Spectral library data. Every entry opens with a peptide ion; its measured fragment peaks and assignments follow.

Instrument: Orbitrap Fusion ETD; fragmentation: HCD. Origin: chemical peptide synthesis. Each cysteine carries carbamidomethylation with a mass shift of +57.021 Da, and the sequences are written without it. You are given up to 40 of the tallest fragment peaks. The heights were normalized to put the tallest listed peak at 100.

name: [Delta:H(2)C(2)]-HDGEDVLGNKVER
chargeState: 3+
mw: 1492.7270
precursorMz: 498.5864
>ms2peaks
109.077/42;
129.103/14;
136.088/23 "a1";
147.056/44;
175.120/18 "y1";
226.120/4;
262.084/5;
279.111/10 "b2";
302.100/9 "internal DGE";
304.164/11 "y2";
323.190/6 "y5^2+";
351.700/16 "y6^2+";
403.232/26 "y3";
408.243/24 "y7^2+";
417.129/10 "internal DGED";
455.108/6;
457.778/13 "y8^2+";
465.175/6 "b4";
492.579/6 "p-18^3+";
492.912/18 "p-17^3+";
515.293/7 "y9^2+";
516.195/4;
531.329/15 "y4";
563.174/5;
580.204/68 "b5";
608.323/17 "y11^2+";
635.293/6;
645.373/15 "y5";
651.277/15 "a6";
657.319/5 "y12-17^2+";
665.838/43 "y12^2+";
679.272/57 "b6";
684.830/7;
685.368/16 "y6-17";
702.394/100 "y6";
792.359/6 "b7";
798.458/5 "y7-17";
815.479/45 "y7";
914.550/5 "y8";
1029.580/5 "y9"
$$$$
Confidence: probable

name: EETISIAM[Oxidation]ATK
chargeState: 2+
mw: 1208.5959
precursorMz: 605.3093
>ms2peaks
102.055/12 "a1";
120.081/11;
129.103/42 "y1-18";
130.087/14 "y1-17";
131.083/27;
136.076/15;
147.114/29 "y1";
159.077/20;
173.130/10 "internal IS-28";
175.120/17;
187.145/23 "internal TI-28";
197.130/13 "internal TI-18";
201.125/11 "internal IS";
213.089/13;
215.141/13 "internal TI";
231.099/24 "a2";
241.083/19 "b2-18";
244.166/13;
259.093/20 "b2";
274.104/20;
324.121/12;
342.132/37 "b3-18";
360.143/11 "b3";
409.210/21;
466.237/11 "y4";
473.277/12 "y5-64";
537.272/35 "y5";
555.271/13;
586.363/10 "y6-64";
650.361/21 "y6";
673.394/53 "y7-64";
737.391/100 "y7";
753.346/32;
849.421/12;
850.473/18 "y8";
866.431/25;
887.523/13 "y9-64";
951.539/20 "y9";
996.493/13;
1052.498/22
$$$$
Confidence: confident